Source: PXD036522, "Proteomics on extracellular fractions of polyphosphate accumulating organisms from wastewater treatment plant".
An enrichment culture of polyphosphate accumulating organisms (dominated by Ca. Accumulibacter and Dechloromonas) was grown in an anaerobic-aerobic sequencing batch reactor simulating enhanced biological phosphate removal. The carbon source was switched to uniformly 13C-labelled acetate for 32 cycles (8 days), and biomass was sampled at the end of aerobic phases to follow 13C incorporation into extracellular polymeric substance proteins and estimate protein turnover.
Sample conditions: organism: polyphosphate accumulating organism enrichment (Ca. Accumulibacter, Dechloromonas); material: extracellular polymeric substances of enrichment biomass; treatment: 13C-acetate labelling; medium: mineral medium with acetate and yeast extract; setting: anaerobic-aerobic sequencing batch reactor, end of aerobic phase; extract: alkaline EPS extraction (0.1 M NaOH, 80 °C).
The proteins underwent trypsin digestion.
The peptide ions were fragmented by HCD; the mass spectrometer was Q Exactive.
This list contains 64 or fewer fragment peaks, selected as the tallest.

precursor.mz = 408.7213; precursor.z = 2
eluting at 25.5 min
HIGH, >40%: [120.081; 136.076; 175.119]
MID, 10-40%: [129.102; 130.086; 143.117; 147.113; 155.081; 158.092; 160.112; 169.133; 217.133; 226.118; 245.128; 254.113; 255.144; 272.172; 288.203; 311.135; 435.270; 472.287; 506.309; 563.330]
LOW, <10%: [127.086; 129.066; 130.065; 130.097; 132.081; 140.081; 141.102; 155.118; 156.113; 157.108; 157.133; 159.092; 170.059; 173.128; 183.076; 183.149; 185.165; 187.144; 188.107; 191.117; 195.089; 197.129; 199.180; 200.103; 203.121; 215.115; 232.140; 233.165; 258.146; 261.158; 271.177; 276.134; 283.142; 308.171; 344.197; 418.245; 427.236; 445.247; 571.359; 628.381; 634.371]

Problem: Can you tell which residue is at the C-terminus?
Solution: Arginine, i.e. R.

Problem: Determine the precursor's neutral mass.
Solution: It is 815.428 Da, since (m/z − 1.00728) × 2 gives that value.

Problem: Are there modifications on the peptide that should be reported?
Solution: Yes; cyclisation to pyroglutamate on the N-terminus.

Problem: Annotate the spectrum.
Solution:
  175.119 y(1) +R
  288.203 y(2) +L
  435.270 y(3) +F
  506.309 y(4) +A
  563.330 y(5) +G
  634.371 y(6) +A
  183.076 b(2) +[Gln->pyro-Glu]-QA
  254.113 b(3) +A
  311.135 b(4) +G
  157.108 y(1)-H2O
  158.092 y(1)-NH3
  271.177 y(2)-NH3
  418.245 y(3)-NH3
  155.081 a(2)
  226.118 a(3)
  283.142 a(4)
  129.066 int. AG
  200.103 int. AAG
  233.165 int. FL-CO
  261.158 int. FL
  276.134 int. GAF
  120.081 imm. F

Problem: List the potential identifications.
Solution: [Gln->pyro-Glu]-QAAGAFLR - very strong

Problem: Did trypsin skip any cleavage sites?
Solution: There are none.

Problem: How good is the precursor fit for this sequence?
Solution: Expected m/z 408.7218; deviation -1.2 ppm.